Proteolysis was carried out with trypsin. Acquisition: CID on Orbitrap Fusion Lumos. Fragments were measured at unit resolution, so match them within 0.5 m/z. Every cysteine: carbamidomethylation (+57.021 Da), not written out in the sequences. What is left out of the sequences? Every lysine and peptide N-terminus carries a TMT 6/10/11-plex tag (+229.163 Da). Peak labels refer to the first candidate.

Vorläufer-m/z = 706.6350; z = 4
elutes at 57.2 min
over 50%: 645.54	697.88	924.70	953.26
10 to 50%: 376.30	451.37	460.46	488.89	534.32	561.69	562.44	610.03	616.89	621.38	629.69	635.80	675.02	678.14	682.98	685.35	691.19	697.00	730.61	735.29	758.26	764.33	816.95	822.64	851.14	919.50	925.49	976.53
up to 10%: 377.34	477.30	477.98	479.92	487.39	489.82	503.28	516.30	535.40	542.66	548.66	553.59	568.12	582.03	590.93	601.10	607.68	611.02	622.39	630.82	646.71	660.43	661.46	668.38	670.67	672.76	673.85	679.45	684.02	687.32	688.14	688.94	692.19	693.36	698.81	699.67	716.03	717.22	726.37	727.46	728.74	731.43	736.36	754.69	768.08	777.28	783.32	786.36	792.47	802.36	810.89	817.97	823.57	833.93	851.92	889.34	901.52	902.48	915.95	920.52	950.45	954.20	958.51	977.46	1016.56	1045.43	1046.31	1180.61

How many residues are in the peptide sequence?
26 residues long.

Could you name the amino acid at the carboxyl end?
K (lysine).

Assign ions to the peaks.
645.54: b11^2 | 924.70: b17^2 | 953.26: b18^2 | 730.61: b13^2 | 488.89: y9^2 | 919.50: y8 | 851.14: b16^2 | 460.46: y8^2 | 735.29: y6 | 822.64: b15^2 | 682.98: y13^2 | 610.03: b10^2 | 534.32: y3 | 976.53: y9 | 376.30: y1 | 562.44: y10^2 | 621.38: y4 | 920.52: y8+i | 477.30: y2 | 736.36: y6+i | 958.51: y9-18 | 535.40: y3+i | 901.52: y8-18 | 516.30: y3-18 | 977.46: y9+i | 660.43: y5-18 | 622.39: y4+i | 1180.61: y11 | 377.34: y1+i

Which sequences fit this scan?
KASGSGGGSAALGPSGFGPSGGSGTK [near certain, 99%]

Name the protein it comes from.
Bromodomain-containing protein 2 (BRD2, P25440), residues 589 to 614.

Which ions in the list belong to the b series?
b10, b11, b13, b15, b16, b17 and b18.

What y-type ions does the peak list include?
y1, y2, y3, y4, y6, y8, y9, y10, y11 and y13.